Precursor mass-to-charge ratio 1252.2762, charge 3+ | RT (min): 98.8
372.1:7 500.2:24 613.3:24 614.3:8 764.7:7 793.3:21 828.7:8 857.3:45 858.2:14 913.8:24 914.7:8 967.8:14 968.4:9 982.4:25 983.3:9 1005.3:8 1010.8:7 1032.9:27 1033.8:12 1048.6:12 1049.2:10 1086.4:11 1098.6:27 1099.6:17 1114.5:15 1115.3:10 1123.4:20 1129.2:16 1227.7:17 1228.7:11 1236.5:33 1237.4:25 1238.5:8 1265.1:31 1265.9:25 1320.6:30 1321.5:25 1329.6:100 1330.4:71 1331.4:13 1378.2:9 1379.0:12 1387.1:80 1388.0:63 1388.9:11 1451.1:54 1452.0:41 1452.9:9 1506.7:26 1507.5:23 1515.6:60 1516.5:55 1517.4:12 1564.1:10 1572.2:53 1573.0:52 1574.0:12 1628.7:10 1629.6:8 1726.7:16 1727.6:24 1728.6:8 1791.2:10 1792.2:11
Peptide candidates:
  C[Pyro-carbamidomethyl]VEQIIEKDEGPFYTHLGAGPNVAAIREIMEER | moderate, 70%
Precursor neutral mass: 3753.807 Da
Peaks accounted for:
372.1 7 b3
500.2 24 b4
613.3 24 b5
614.3 8 ?
764.7 7 ?
793.3 21 y14^2
828.7 8 y15^2
857.3 45 y16^2
858.2 14 ?
913.8 24 y17^2
914.7 8 ?
967.8 14 y26^3
968.4 9 ?
982.4 25 y18^2
983.3 9 ?
1005.3 8 ?
1010.8 7 y27^3
1032.9 27 y19^2
1033.8 12 ?
1048.6 12 y28^3
1049.2 10 ?
1086.4 11 b19^2
1098.6 27 b9
1099.6 17 b9 13C
1114.5 15 y20^2 or b20^2
1115.3 10 ?
1123.4 20 ?
1129.2 16 ?
1227.7 17 ?
1228.7 11 ?
1236.5 33 y22^2
1237.4 25 ?
1238.5 8 ?
1265.1 31 y23^2
1265.9 25 ?
1320.6 30 ?
1321.5 25 ?
1329.6 100 y24^2
1330.4 71 ?
1331.4 13 ?
1378.2 9 ?
1379.0 12 ?
1387.1 80 y25^2
1388.0 63 ?
1388.9 11 ?
1451.1 54 y26^2
1452.0 41 ?
1452.9 9 ?
1506.7 26 ?
1507.5 23 ?
1515.6 60 y27^2
1516.5 55 ?
1517.4 12 ?
1564.1 10 ?
1572.2 53 y28^2
1573.0 52 ?
1574.0 12 ?
1628.7 10 y29^2
1629.6 8 ?
1726.7 16 b31^2
1727.6 24 ?
1728.6 8 ?
1791.2 10 b32^2
1792.2 11 ?

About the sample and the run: The biological material was derived from Homo sapiens. The study examines how ascorbic acid restores TET2 dioxygenase activity in TET2-mutant myeloid neoplasia and how lysine acetylation of TET2 modulates this effect. These runs are LC-MS/MS analyses of TET2 protein, ectopically expressed in HEK293T cells and immunoprecipitated, to map lysine acetylation sites. Proteins were digested with trypsin. The instrument in this experiment was LTQ Orbitrap Elite; ions were fragmented by CID. MS2 resolution: low (0.5 m/z tolerance).